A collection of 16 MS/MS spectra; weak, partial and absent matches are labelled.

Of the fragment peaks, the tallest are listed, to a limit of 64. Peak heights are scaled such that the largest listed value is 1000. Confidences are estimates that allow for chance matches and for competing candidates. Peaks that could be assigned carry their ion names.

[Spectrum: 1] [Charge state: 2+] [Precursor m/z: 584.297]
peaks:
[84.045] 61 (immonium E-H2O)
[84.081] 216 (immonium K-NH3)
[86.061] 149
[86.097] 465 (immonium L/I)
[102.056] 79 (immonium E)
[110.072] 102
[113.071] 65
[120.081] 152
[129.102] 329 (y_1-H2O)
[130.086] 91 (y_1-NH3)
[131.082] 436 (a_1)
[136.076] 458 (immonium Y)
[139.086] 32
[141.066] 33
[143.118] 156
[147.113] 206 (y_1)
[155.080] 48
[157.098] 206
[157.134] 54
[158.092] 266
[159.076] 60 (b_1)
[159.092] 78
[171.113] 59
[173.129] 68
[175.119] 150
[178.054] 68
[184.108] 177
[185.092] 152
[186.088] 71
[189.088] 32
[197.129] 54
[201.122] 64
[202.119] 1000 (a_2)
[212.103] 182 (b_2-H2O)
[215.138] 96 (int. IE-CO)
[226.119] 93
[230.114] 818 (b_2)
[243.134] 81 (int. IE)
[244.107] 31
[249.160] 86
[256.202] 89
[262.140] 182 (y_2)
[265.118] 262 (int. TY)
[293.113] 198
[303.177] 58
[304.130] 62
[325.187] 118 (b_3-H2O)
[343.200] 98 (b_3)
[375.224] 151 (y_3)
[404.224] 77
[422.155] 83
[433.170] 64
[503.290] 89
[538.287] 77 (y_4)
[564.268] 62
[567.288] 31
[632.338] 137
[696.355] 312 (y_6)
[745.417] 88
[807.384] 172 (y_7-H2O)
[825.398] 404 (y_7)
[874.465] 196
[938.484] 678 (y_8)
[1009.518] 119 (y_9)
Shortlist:
1. [+57.0215]-TAIEGTYIDK	0.80
2. anything else	0.20

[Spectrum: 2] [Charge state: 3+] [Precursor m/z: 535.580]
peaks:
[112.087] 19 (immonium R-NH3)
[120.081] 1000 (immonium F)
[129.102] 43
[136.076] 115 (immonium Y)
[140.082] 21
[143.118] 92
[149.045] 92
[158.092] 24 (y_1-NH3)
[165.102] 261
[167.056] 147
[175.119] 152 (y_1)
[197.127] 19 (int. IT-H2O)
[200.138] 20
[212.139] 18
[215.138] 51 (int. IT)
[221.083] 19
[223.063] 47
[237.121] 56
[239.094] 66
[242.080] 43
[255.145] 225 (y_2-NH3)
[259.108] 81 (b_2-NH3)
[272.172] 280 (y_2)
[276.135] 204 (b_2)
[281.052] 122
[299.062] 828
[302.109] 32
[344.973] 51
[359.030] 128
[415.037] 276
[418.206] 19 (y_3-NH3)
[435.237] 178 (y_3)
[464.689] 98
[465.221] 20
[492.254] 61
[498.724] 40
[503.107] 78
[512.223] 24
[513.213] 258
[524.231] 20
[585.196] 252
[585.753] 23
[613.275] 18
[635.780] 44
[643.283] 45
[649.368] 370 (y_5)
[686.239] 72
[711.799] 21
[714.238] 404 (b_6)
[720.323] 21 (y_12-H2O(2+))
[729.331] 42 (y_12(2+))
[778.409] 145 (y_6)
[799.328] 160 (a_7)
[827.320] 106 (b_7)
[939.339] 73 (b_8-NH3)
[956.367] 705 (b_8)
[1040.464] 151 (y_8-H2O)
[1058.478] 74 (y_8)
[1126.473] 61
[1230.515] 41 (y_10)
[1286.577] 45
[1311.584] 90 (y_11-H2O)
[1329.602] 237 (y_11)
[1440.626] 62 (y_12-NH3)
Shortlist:
1. FQVGDEIEITYPR plus a calcium ion in place of two protons (+37.947 Da), site not determined	0.90

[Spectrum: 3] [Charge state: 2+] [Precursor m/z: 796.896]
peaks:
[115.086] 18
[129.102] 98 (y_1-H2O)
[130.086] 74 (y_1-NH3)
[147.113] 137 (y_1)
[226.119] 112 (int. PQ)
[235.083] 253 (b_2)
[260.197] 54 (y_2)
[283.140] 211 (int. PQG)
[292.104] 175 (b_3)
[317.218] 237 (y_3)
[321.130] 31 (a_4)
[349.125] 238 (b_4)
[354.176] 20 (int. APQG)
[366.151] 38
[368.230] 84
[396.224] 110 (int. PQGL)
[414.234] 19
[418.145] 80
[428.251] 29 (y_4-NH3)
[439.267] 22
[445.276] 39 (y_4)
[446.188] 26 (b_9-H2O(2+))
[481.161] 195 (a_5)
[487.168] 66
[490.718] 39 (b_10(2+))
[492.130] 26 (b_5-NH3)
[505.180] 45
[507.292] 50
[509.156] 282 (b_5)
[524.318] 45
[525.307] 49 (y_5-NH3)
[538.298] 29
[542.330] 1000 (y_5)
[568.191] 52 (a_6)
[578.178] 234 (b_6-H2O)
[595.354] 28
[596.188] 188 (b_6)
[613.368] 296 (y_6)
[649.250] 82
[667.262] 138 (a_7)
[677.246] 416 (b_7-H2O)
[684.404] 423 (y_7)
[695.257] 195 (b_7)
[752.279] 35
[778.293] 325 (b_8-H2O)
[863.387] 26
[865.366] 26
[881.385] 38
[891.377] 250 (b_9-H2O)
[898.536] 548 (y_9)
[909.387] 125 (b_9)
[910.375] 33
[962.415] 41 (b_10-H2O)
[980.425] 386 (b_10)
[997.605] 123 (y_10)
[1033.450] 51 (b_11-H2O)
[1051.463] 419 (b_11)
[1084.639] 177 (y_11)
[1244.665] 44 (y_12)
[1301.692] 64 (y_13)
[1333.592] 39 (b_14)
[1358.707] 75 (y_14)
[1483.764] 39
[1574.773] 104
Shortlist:
1. HN[-17.0265]GGC[+57.0215]SVTIAAPQGLK	0.75
2. anything else	0.25

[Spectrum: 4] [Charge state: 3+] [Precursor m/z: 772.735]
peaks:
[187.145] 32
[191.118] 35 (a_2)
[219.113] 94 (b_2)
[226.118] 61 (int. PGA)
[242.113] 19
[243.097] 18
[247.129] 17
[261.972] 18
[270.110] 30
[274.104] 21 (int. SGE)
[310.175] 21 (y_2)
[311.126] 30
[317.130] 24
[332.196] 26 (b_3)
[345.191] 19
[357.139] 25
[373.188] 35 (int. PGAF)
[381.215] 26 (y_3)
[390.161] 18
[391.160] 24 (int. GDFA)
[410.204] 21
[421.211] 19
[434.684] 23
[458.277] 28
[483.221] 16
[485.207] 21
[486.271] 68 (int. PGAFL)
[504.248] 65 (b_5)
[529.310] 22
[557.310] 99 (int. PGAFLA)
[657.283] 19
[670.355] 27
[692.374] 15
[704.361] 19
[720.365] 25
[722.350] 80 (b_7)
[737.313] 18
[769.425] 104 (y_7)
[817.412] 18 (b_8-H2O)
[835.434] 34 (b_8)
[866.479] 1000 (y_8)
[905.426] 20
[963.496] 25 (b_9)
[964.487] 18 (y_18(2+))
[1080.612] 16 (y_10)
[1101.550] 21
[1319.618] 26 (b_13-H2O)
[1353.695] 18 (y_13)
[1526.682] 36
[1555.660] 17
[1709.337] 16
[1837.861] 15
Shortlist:
1. FALGDFALQSGETIPGAFLAYK	0.99
Formula: C110H162N24O31
Explained intensity: 75%
Order taken from the database: F1-A2, F6-A7, S10-E12, T13-I14, G16-L19, Y21-K22

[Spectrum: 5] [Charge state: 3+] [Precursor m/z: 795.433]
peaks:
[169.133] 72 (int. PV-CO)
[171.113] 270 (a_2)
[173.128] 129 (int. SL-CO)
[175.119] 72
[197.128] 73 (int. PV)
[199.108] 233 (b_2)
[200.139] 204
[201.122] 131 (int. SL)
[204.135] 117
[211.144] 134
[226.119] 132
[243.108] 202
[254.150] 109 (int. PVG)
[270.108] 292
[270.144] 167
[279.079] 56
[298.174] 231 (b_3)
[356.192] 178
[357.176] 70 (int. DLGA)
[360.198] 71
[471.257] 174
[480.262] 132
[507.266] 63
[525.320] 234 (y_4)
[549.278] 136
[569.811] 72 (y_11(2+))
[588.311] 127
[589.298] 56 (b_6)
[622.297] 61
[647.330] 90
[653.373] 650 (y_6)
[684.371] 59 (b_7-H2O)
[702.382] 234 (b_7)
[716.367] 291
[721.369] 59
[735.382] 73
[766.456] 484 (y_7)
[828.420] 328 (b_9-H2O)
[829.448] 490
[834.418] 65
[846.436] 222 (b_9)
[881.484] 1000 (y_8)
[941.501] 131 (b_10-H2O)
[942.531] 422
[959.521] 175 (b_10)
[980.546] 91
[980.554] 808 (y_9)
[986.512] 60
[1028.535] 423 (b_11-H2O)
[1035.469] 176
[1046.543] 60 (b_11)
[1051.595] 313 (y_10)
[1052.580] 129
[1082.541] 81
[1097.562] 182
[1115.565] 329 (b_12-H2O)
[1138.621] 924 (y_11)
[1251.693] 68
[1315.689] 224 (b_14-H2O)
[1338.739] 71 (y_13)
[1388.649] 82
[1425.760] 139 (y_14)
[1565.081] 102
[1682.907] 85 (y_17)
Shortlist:
1. TPVGSFLGSLSSLSAVDLGAH[+57.0215]AIK	0.40
2. TPVGSFLGSLSSLSAVDLGAHAIK[+57.0215]	0.30
3. anything else	0.30

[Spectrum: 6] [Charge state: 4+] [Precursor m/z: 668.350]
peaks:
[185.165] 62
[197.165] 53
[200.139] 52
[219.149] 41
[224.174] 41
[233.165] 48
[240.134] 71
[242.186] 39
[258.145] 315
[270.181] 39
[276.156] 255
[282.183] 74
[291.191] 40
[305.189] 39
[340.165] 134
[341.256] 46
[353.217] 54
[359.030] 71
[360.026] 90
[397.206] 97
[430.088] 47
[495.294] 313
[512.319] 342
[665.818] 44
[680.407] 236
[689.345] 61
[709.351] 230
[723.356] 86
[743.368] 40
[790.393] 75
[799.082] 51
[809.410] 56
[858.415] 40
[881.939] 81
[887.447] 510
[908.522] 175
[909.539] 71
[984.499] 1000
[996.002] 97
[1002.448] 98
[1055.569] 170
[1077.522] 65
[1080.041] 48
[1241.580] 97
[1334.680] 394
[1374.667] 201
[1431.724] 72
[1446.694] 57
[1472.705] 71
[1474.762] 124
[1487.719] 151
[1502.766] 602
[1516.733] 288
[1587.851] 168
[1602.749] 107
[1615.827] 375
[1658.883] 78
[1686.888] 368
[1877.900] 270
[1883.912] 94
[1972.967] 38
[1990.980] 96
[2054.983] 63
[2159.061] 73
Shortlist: unassigned

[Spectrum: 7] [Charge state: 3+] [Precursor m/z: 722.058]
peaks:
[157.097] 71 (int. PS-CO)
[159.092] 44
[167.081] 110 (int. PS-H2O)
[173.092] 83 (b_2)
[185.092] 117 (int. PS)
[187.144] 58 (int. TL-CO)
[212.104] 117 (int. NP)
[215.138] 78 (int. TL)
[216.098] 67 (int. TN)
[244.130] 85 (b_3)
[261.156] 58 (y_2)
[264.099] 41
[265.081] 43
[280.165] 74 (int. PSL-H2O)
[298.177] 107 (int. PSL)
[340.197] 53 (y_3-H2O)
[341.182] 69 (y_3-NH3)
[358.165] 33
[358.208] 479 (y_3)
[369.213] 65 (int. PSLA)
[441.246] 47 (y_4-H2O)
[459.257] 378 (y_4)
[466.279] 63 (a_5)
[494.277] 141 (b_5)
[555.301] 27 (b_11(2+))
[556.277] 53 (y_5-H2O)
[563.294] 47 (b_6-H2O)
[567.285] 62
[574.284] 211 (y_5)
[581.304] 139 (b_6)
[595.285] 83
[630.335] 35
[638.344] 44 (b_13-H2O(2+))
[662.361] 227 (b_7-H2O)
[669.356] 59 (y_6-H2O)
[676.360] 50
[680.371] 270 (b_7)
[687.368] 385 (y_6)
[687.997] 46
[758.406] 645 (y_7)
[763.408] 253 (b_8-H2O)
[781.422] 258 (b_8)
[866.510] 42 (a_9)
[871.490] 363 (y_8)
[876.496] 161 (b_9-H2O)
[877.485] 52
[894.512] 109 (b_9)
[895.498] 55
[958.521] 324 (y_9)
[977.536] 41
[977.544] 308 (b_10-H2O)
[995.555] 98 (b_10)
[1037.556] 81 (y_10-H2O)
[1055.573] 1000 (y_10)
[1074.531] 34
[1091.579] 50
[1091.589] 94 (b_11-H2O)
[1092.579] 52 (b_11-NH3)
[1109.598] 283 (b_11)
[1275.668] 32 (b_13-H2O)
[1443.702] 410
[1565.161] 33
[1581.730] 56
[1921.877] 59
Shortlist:
1. TAALHSVTLTNPSLALDTPNK	0.99
Formula: C94H158N26O32
Explained intensity: 87%
Order taken from the database: T1-A2, L4-H5, N20-K21

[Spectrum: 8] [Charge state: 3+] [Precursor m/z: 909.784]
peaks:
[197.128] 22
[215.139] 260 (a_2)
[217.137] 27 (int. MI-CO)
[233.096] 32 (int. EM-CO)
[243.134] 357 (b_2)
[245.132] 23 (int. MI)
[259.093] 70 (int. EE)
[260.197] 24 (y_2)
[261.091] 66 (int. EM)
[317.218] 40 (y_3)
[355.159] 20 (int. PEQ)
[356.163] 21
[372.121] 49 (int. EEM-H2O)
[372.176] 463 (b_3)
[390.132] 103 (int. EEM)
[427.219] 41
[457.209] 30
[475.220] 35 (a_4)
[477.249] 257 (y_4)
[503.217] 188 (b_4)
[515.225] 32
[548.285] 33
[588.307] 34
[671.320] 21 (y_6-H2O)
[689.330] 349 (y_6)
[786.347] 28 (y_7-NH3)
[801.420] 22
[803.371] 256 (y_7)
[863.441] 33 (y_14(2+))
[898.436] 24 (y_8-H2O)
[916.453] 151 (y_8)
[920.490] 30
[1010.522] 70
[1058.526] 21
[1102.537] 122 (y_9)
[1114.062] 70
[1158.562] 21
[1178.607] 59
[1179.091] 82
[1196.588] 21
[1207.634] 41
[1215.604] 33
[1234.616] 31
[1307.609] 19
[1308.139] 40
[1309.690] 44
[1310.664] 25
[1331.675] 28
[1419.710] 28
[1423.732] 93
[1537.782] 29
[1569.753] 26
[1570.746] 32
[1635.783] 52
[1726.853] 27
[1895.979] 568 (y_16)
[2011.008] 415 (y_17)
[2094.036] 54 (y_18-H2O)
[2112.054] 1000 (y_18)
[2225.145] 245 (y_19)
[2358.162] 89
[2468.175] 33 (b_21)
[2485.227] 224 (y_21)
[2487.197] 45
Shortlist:
1. IEEMITN[+0.9840]GLRPEQLWINPDC[+57.0215]GLK	0.95
Formula: C119H191N31O38S2
Explained intensity: 81%
Source protein: 5-methyltetrahydropteroyltriglutamate--homocysteine S-methyltransferase (BJF96_g7492, A0A2J8FR33)
Position in protein: 719-741
Order taken from the database: I1-E2, G8-L9, R10-L14, P18-D19, L22-K23

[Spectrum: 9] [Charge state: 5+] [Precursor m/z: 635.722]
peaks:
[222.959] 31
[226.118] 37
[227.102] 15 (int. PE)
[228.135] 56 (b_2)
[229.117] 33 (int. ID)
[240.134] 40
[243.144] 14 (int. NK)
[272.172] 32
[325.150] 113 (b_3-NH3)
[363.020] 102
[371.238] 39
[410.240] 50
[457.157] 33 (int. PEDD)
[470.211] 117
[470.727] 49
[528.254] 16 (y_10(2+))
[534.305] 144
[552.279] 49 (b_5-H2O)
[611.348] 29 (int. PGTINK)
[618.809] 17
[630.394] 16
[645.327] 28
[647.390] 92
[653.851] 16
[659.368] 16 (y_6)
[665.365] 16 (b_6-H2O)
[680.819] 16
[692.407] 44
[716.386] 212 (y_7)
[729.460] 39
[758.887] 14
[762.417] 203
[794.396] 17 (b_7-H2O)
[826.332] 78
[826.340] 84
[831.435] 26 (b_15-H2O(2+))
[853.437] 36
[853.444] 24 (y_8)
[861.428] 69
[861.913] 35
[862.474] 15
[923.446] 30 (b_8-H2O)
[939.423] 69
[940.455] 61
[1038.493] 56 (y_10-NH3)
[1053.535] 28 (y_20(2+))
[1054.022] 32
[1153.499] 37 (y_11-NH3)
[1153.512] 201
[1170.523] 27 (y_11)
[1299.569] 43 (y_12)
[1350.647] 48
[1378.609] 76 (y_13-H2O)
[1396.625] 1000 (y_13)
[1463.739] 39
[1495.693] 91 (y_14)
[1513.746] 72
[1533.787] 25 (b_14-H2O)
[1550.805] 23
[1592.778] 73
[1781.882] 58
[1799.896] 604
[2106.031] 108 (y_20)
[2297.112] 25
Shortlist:
1. QVNIDLEEKPGTINKVPEDDSHGGGWLAR	0.90
Formula: C137H216N40O47
Explained intensity: 44%
Source protein: Glycine cleavage system H protein (BJF96_g6747, A0A444RTN4)
Position in protein: 118-146
Order taken from the database: Q1-V2, N3-K9, P10-K15, D20-S21, G24-R29

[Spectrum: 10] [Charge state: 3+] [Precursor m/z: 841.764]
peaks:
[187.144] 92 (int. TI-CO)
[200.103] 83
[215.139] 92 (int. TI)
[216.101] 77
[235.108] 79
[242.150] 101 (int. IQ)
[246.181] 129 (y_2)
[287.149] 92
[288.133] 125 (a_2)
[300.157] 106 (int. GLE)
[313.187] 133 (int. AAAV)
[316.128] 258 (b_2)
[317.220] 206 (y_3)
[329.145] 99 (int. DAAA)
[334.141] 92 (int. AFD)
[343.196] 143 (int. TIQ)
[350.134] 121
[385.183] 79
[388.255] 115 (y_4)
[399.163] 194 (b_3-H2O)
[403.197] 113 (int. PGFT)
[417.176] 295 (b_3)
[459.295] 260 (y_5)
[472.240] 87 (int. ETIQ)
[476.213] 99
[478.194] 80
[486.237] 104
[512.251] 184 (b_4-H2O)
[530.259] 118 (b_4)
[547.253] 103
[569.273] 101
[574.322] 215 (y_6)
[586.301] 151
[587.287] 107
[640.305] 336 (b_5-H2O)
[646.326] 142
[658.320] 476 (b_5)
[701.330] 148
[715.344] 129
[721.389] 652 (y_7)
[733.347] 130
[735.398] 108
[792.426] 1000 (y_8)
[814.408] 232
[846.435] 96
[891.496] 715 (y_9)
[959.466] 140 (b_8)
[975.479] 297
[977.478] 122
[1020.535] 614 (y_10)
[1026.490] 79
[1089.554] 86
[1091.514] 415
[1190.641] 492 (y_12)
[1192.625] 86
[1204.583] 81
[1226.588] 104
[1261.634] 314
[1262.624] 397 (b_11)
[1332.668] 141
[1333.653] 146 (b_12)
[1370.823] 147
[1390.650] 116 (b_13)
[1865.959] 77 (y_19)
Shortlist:
1. WETIQPGFTTTAGLEVAFDAAAVK	0.99
Formula: C116H175N27O36
Explained intensity: 67%
Order taken from the database: W1-E2, P6-F8, V23-K24

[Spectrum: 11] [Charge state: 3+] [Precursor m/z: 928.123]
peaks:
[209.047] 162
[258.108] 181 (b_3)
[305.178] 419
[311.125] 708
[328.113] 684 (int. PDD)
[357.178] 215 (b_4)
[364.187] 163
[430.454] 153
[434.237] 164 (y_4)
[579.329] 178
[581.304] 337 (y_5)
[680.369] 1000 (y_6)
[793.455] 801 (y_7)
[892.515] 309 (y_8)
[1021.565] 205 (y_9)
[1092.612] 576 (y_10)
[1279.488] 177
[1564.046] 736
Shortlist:
1. ADAVYAGC[+57.0215]EPLTPDDIAEVIVFSATR with an M+2 precursor	0.90
Formula: C122H190N30O42S
Explained intensity: 62%
Source protein: NADP-dependent L-serine/L-allo-threonine dehydrogenase ydfG (BJF96_g2466, A0A2J8F028)
Position in protein: 220-245
Order taken from the database: A1-A3, Y5-I16, S23-R26

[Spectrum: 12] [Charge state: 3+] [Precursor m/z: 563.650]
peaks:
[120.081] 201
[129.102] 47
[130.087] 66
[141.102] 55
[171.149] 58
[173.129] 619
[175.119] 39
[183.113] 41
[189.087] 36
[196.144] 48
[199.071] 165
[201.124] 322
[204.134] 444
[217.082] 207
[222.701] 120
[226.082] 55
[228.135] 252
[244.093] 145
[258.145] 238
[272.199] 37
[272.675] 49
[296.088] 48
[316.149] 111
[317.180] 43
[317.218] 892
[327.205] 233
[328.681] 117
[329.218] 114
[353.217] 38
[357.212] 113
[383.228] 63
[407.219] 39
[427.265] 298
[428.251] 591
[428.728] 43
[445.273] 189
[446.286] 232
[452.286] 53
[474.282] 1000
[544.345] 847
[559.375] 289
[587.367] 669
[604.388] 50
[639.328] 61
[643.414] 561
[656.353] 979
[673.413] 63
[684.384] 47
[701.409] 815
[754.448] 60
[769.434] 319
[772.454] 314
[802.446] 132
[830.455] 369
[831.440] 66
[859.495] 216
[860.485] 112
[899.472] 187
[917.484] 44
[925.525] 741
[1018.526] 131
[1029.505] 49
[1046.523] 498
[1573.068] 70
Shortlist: none found

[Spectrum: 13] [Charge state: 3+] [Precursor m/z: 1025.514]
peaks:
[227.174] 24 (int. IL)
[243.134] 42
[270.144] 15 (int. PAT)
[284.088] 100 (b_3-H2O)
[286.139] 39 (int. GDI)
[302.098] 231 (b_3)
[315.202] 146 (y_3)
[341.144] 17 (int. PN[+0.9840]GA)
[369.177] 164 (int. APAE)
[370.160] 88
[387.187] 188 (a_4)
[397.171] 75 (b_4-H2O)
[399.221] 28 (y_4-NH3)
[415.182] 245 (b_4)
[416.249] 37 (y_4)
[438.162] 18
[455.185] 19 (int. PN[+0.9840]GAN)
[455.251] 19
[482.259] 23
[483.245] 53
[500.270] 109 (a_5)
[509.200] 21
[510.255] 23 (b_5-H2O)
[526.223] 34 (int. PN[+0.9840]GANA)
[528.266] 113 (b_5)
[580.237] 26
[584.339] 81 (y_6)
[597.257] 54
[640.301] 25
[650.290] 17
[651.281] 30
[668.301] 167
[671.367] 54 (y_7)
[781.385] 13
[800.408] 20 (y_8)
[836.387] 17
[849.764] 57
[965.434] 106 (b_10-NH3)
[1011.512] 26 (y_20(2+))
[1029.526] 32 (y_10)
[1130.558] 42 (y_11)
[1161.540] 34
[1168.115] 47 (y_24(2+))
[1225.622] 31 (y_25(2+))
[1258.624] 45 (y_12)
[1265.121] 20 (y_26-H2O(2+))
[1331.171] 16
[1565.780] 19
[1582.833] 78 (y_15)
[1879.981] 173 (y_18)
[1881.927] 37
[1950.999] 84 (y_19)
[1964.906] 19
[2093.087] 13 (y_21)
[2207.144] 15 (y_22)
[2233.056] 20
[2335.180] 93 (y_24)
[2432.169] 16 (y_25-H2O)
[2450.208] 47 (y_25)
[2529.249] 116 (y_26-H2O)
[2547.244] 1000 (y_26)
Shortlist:
1. EGDILPN[+0.9840]GANAAAPAEPVKQTTQESPATPAK	0.95
Formula: C131H212N36O49
Explained intensity: 82%
Order taken from the database: E1-D3, G8-A9, P14-E16, P17-K19, T22-Q23, P26-A27, P29-K31

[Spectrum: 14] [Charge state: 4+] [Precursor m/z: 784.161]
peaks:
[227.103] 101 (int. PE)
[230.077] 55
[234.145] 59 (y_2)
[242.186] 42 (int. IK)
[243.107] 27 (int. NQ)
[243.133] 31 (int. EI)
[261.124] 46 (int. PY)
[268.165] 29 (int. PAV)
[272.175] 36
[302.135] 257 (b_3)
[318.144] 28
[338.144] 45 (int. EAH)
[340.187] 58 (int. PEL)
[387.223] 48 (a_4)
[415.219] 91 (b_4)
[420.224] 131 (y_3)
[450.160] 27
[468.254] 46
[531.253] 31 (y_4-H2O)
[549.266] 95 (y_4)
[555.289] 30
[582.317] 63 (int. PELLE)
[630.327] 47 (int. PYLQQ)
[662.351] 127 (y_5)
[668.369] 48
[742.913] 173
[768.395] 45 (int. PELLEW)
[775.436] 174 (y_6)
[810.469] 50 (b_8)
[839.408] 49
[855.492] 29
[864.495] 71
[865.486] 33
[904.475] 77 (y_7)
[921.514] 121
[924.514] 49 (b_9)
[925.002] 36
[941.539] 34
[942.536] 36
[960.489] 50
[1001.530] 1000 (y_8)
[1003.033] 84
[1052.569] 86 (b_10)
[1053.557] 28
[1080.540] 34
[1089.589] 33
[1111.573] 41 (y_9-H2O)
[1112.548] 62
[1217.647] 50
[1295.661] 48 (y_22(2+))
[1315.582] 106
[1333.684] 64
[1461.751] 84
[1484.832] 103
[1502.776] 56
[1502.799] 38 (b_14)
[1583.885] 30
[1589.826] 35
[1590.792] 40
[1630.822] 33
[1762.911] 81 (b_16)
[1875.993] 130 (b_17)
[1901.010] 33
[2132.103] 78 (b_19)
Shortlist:
1. TAEIKPAVNQIEAHPYLQQPELLEWSK with an M+1 precursor	0.45
2. TAEIKPAVNQIEAHPYLQ[+0.9840]QPELLEWSK	0.40
3. anything else	0.15
Source protein: NADP-dependent oxidoreductase domain-containing protein (BJF96_g7378, A0A2J8D0Q7)
Position in protein: 174-200

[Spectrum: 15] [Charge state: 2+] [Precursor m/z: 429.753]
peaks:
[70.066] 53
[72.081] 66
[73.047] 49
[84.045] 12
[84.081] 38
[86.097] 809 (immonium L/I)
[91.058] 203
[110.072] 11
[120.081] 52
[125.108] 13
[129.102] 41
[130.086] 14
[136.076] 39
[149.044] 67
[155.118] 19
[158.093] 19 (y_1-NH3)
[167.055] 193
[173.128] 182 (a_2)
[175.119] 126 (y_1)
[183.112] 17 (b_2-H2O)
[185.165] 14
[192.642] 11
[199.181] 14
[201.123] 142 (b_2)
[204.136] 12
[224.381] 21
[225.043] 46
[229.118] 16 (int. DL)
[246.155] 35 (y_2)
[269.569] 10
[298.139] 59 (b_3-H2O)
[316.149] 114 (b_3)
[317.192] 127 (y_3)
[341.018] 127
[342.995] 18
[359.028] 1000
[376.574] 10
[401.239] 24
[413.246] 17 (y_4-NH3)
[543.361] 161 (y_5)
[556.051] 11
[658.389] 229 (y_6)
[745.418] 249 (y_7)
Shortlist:
1. LSDLIAAR	0.90
Formula: C37H67N11O12
Explained intensity: 51%
Order taken from the database: none

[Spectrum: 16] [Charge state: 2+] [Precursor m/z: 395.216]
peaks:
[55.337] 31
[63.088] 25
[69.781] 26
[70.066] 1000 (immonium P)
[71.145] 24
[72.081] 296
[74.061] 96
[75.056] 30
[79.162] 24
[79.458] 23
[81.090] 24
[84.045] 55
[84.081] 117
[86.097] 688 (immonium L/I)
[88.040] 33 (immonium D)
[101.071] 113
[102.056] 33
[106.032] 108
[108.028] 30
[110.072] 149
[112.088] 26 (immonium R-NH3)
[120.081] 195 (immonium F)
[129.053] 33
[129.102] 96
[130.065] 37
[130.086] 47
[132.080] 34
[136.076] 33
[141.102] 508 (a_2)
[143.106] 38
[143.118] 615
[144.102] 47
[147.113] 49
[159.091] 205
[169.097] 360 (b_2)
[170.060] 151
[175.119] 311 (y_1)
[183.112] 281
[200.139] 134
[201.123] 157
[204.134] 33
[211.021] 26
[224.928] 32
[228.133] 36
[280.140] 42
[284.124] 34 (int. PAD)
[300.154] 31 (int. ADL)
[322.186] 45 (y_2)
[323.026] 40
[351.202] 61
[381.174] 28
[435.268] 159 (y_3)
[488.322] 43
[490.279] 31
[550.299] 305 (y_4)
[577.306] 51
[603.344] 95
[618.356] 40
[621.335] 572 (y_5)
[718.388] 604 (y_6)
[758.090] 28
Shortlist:
1. APADLFR	0.99
Formula: C36H56N10O10
Explained intensity: 57%
Source protein: cysteine--tRNA ligase (BJF96_g6768, A0A2J8CUM2)
Position in protein: 744-750
Order taken from the database: none

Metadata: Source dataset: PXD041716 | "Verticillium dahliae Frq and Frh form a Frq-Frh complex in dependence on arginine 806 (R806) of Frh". The sample comes from Verticillium dahliae JR2. The protein sample was treated with trypsin for digestion. Which instrument? Q Exactive HF. Fragments with a clear isotope pattern were recalculated as singly charged ions.